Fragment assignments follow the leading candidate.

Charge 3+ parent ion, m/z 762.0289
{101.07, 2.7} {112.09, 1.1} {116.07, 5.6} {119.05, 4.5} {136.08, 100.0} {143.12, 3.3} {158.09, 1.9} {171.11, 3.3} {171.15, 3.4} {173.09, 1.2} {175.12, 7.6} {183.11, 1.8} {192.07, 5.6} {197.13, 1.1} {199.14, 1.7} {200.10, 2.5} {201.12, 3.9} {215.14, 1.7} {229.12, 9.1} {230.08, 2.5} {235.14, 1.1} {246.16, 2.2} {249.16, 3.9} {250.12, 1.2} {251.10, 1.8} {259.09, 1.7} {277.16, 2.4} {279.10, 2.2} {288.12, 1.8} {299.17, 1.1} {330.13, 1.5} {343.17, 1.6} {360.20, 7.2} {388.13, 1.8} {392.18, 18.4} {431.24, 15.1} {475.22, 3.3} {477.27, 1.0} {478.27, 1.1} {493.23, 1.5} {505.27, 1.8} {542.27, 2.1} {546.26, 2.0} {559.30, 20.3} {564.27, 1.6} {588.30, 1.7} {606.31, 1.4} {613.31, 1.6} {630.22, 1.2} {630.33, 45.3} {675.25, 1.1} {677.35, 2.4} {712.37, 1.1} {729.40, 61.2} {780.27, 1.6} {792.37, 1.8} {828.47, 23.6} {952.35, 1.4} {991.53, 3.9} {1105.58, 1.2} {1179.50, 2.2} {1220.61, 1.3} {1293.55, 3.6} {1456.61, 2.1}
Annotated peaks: [(101.07, "imm Q"), (112.09, "imm R-NH3"), (136.08, "imm Y"), (143.12, "internal VA-CO"), (158.09, "y1-NH3+"), (171.11, "internal VA"), (171.15, "internal VV-CO"), (173.09, "internal TA"), (175.12, "y1+"), (197.13, "internal LT-H2O"), (199.14, "internal VV"), (200.10, "internal AQ"), (201.12, "a2+"), (215.14, "internal LT"), (229.12, "b2+"), (230.08, "internal DN"), (246.16, "y2+"), (249.16, "internal YL-CO"), (251.10, "internal DY-CO"), (259.09, "internal DE[Methyl]"), (277.16, "internal YL"), (279.10, "internal DY"), (288.12, "internal TAD"), (299.17, "internal VAQ"), (330.13, "internal ADE[Methyl]"), (343.17, "y3-NH3+"), (360.20, "y3+"), (388.13, "internal DE[Methyl]E"), (392.18, "b3+"), (431.24, "y4+"), (477.27, "a4+"), (493.23, "internal DYLT"), (505.27, "b4+"), (542.27, "y5-NH3+"), (559.30, "y5+"), (588.30, "b5-H2O+"), (606.31, "b5+"), (613.31, "y6-NH3+"), (630.33, "y6+"), (677.35, "b6+"), (712.37, "y7-NH3+"), (729.40, "y7+"), (828.47, "y8+"), (991.53, "y9+"), (1105.58, "y10+"), (1179.50, "b10+"), (1220.61, "y11+"), (1293.55, "b11+"), (1456.61, "b12+")]
Likeliest peptide: IDYLTADE[Methyl]EDNYVVAQANAR (0.40) or IDYLTADEE[Methyl]DNYVVAQANAR (0.40) or IDYLTAD[Methyl]EEDNYVVAQANAR (0.05)
Positional isomers that this scan does not fully resolve.
Protein's organism: Bacillus subtilis

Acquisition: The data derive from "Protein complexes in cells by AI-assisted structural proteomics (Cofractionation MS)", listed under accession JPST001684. Taxon: Bacillus subtilis subsp. subtilis str. 168. Sample conditions: strain: 168. Digested with trypsin. Acquired on Q Exactive.